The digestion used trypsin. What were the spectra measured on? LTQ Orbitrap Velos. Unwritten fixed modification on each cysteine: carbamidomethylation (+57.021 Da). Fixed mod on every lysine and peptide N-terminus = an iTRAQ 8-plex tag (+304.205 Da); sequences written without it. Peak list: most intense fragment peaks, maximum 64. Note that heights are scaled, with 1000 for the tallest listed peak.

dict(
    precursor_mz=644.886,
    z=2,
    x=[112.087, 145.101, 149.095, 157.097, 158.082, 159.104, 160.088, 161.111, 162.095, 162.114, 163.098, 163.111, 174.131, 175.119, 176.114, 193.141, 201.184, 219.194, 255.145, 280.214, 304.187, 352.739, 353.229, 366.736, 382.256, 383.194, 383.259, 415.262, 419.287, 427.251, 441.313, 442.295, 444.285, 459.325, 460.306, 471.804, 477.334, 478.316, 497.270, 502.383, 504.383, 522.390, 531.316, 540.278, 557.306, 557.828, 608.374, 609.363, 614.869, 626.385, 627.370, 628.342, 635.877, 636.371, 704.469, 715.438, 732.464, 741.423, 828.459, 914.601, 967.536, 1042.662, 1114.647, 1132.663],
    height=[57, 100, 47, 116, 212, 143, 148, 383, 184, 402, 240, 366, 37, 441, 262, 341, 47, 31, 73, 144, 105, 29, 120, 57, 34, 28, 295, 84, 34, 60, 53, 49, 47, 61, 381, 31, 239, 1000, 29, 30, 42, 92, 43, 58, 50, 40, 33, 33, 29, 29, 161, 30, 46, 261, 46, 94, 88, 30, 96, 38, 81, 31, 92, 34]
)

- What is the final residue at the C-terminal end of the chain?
  Arginine, i.e. R.

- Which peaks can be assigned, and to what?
  y1 +R = 175.119; y5 = 557.306; y6 +A = 628.342; y7 +L = 741.423; y8 +S = 828.459; b4 = 732.464; b4 2+ = 366.736; b5 2+ +P = 415.262; b6 2+ +L = 471.804; b8 +GD = 1114.647; b8 2+ = 557.828; y5-NH3 = 540.278; b2-NH3 = 531.316; b4-NH3 = 715.438; a4 = 704.469; precursor-H2O 2+ = 635.877; precursor-NH3 2+ = 636.371; immonium R-NH3 = 112.087

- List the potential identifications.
  RSLAPLGDR (high, 99%)

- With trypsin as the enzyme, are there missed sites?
  Missed cleavages: 1; C-terminal to R1.